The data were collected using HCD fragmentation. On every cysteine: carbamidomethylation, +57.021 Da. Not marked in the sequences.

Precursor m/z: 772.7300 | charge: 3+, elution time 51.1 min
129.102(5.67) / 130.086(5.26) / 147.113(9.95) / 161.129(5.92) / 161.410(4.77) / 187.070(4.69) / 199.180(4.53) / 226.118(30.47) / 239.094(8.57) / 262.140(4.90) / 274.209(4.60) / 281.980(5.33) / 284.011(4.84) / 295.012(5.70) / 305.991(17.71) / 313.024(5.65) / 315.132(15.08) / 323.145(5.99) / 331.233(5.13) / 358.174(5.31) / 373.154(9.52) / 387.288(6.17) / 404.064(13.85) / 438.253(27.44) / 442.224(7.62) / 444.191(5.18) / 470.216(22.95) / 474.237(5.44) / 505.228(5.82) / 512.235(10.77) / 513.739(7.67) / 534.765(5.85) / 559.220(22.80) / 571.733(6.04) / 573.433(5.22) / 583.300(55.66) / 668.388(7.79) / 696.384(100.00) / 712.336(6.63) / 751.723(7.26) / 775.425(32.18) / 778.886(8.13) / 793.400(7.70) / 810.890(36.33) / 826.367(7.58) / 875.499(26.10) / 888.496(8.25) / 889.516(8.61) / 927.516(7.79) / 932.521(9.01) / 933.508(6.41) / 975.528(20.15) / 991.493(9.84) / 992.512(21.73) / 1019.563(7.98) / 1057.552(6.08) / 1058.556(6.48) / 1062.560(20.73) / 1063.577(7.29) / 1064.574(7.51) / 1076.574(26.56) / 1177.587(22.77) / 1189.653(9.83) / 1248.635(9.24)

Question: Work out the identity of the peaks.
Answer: 696.384 b6; 583.300 b5; 810.890 y15(2+); 775.425 y7; 226.118 internal PQ; 470.216 b4; 559.220 internal PQM(ox)AD; 1177.587 y11; 1062.560 y10; 975.528 y9; 147.113 y1; 373.154 internal PQM(ox); 1248.635 y12; 888.496 y8; 778.886 y15-CH4SO(2+); 668.388 a6; 323.145 b3; 534.765 b9(2+); 129.102 y1-H2O; 130.086 y1-NH3; 444.191 internal PQM(ox)A; 331.233 y3; 187.070 internal AD

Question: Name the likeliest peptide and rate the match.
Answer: GQHFIIPQM(ox)ADSSLDLSELAK (confidence 0.90)

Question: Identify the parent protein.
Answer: ARF GTPase-activating protein GIT2 (GIT2, Q14161), residues 244 to 264.

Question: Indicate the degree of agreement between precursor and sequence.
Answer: That is an error of +9.2 ppm, since the calculated m/z is 772.7229.